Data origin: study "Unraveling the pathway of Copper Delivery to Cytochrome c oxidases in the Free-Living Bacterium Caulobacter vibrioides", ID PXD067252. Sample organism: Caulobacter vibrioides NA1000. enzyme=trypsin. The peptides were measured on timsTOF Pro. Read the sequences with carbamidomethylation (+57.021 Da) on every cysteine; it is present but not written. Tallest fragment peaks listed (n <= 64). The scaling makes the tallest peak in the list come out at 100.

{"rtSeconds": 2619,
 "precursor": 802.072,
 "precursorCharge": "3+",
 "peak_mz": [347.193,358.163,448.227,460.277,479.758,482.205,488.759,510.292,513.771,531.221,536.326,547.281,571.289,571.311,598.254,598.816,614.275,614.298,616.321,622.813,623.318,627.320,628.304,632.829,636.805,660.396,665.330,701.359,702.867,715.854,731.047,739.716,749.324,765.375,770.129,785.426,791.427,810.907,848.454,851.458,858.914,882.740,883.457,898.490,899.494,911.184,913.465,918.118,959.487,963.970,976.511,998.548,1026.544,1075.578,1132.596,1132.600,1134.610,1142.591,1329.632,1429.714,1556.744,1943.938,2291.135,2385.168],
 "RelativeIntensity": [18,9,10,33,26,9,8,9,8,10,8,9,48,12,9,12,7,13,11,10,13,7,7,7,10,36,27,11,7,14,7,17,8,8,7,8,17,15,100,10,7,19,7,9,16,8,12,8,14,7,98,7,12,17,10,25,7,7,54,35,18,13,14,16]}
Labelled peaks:
  347.193 y3
  460.277 y4
  660.396 y6
  791.427 y7
  848.454 y8
  976.511 y9
  488.759 y9^2
  1075.578 y10
  1132.600 y11
  2291.135 y21
  358.163 b3
  898.490 b8
  1026.544 b9
  513.771 b9^2
  571.289 b10^2
  636.805 b11^2
  1329.632 b12
  665.330 b12^2
  1556.744 b14
  959.487 y9-NH3
  479.758 y9-H2O^2
  623.318 y12-H2O^2
  628.304 b11-NH3^2
  963.970 b18-H2O^2
  998.548 a9
Best hit: LDEVKEALQDMGVQGMTVLEAK 99%
Matched intensity: 60%
Cleavages seen: 13 of 21
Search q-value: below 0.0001
Source protein: Nitrogen regulatory protein P-II (glnB, A0A0H3C8U4)
Position in protein: 13-34
Species: Caulobacter vibrioides
Measured neutral mass: 2403.194 Da